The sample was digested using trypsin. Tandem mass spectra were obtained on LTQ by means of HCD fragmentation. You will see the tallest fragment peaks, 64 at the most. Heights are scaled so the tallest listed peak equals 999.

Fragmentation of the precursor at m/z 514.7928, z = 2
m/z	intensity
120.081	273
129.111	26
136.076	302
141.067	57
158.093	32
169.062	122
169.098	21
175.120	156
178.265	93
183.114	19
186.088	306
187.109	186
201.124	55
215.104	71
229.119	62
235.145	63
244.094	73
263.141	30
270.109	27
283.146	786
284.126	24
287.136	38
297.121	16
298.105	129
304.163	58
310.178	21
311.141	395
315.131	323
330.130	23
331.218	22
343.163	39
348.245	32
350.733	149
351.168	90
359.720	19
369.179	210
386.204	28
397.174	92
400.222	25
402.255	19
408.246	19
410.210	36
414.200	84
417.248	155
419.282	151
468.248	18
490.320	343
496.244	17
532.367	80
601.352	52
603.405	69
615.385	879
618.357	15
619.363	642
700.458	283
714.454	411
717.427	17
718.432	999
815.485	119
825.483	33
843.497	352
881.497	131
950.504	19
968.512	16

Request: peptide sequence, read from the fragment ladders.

For precursor m/z 514.7928 and charge 2+: neutral mass 1027.571 Da.

y-ion series, C-terminus onward, starting at 19.018 (water plus a proton):
y1 175.120: +156.102 = R
y2 304.163: +129.043 = E
y3 417.248: +113.085 = L/I
y5 615.385: +198.137 = maybe V + V
y6 714.454: +99.069 = V
y7 843.497: +129.043 = E
Gap from the last y ion to MH+: 185.08 = a mass that would fit A + N, or G + Q

The b series is read from the N-terminus and starts from a proton (1.007):
b2 186.088: +185.081 = a mass that would fit A + N, or G + Q
b3 315.131: +129.043 = E
b4 414.200: +99.069 = V

Reading, N- to C-terminus: <185.081>EV<198.137>LER (unresolved stretches are given as masses). Each L may be isoleucine.

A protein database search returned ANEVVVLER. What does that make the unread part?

185.081 = AN (calculated 185.080)
198.137 = VV (calculated 198.137)
Total: 1027.566 Da calculated, 1027.571 Da from the precursor.

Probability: 99%
Fragment assignments: 158.09 = a2, 169.06 = b2-NH3, 175.12 = y1, 186.09 = b2, 287.14 = a3, 297.12 = b3-H2O, 298.11 = b3-NH3, 304.16 = y2, 315.13 = b3, 343.16 = int(NEV), 386.20 = a4, 397.17 = b4-NH3, 400.22 = y3-NH3, 414.20 = b4, 417.25 = y3, 496.24 = b5-NH3, 615.39 = y5, 714.45 = y6, 825.48 = y7-H2O, 843.50 = y7